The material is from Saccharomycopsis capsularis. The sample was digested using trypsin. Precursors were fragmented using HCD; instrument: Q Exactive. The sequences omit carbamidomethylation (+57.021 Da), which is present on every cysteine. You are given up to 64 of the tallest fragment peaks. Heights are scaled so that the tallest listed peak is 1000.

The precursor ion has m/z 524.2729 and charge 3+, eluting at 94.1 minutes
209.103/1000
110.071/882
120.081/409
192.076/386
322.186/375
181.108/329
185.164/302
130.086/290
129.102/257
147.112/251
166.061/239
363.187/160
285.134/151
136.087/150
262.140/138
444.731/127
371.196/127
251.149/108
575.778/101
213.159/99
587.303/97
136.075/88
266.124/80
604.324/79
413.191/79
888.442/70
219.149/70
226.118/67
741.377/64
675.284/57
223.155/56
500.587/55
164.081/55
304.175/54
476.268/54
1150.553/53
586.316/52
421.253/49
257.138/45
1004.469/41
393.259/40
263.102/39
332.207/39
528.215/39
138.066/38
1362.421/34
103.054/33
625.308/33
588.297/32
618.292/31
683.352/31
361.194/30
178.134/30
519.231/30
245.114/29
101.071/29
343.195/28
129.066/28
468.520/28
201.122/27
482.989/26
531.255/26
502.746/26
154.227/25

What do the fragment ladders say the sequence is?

For the precursor at m/z 524.2729 in charge state 3+, the neutral mass is 1569.797 Da.

y series, C-terminal residue first, counted from water plus a proton (19.018):
y1 147.112: +128.094 = K
y2 262.140: +115.028 = D
y3 363.187: +101.047 = T
y4 476.268: +113.081 = L/I
y5 604.324: +128.056 = Q
y6 741.377: +137.053 = H
y7 888.442: +147.065 = F
y9 1150.553: +262.111 = a gap (could be D + F, in either order)
The gap from the last y ion to the whole peptide (MH+) is 420.25, which corresponds to an unread stretch

Start at 1.007 (a proton) and follow the b series from the N-terminus:
b2 209.103: +208.096 = a gap (could be A + H, in either order)
b3 322.186: +113.083 = L/I
b4 421.253: +99.067 = V
b6 683.352: +262.099 = a gap (could be D + F, or M + M, in either order)

Sequence with mass gaps: [gap 208.096]LV[gap 262.099]FHQLTDK. I and L are not distinguished.

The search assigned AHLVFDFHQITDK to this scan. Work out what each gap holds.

AH accounts for the 208.096 gap (calc. 208.096).
FD accounts for the 262.099 gap (calc. 262.095).
Whole peptide: calculated 1569.794 Da, measured 1569.797.

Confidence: 99%
Annotation:
mz,ion
101.071,imm Q
110.071,imm H
120.081,imm F
129.102,y(1)-H2O
130.086,y(1)-NH3
147.112,y(1)
181.108,a(2)
185.164,LV-CO internal
209.103,b(2)
213.159,LV internal
223.155,HL-CO internal
245.114,y(2)-NH3
251.149,HL internal
257.138,FH-CO internal
262.140,y(2)
263.102,FD internal
266.124,HQ internal
285.134,FH internal
304.175,b(3)-H2O
322.186,b(3)
343.195,QIT internal
363.187,y(3)
371.196,y(6)++
393.259,a(4)
413.191,FHQ internal
421.253,b(4)
444.731,y(7)++
476.268,y(4)
528.215,DFHQ internal
575.778,y(9)++
586.316,y(5)-H2O
587.303,y(5)-NH3
604.324,y(5)
625.308,y(10)++
683.352,b(6)
741.377,y(6)
888.442,y(7)
1150.553,y(9)